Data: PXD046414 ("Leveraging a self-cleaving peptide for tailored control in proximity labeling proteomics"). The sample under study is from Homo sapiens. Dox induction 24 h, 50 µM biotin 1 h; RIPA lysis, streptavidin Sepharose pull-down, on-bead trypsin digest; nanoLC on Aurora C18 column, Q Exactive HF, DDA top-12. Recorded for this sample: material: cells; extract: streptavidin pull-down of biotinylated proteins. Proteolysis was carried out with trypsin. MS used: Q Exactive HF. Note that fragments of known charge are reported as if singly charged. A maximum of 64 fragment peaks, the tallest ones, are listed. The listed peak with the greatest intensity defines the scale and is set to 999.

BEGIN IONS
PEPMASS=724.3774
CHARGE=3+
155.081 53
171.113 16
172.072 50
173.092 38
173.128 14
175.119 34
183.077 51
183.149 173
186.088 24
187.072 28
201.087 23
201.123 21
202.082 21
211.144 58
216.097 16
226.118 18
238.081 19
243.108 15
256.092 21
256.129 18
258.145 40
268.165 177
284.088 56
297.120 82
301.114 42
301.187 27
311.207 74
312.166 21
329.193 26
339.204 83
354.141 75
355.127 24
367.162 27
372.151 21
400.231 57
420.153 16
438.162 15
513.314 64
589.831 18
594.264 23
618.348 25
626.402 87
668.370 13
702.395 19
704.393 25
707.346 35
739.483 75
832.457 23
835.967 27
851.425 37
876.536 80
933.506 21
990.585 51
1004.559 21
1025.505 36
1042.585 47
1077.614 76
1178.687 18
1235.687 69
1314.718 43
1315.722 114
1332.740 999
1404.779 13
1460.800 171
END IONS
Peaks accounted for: 155.081 [internal-PG], 171.113 [internal-IG], 172.072 [internal-NG], 173.092 [a(2)], 175.119 [y(1)], 183.077 [b(2)-H2O], 183.149 [internal-PI-CO], 186.088 [internal-AN], 187.072 [internal-GE], 201.087 [b(2)], 202.082 [internal-SN], 211.144 [internal-PI], 226.118 [internal-GAP], 243.108 [internal-ANG], 256.129 [internal-PGT], 268.165 [internal-PIG], 297.120 [b(3)-H2O], 301.114 [internal-NGE], 312.166 [y(3)-NH3], 329.193 [y(3)], 339.204 [internal-PIGA], 354.141 [b(4)-H2O], 355.127 [b(4)-NH3], 372.151 [b(4)], 400.231 [y(4)], 513.314 [y(5)], 589.831 [y(11)^2+], 594.264 [internal-PGTSNH], 618.348 [y(12)^2+], 626.402 [y(6)], 702.395 [y(14)^2+], 739.483 [y(7)], 835.967 [y(17)^2+], 876.536 [y(8)], 990.585 [y(9)], 1077.614 [y(10)], 1235.687 [y(12)], 1314.718 [y(13)-H2O], 1315.722 [y(13)-NH3], 1332.740 [y(13)], 1460.800 [y(15)]
Peptide candidates:
- EANGEPIGAPGTSNHLLLAGPR - 0.99
Formula: C93H151N29O31; Calculated mass: 2170.1131 Da; Precursor error: -1.2 ppm; Backbone bonds with an ion: 17 of 21; From protein: Histone-lysine N-methyltransferase 2D (KMT2D, O14686); Location: 4434-4455; Neutral mass: 2170.110 Da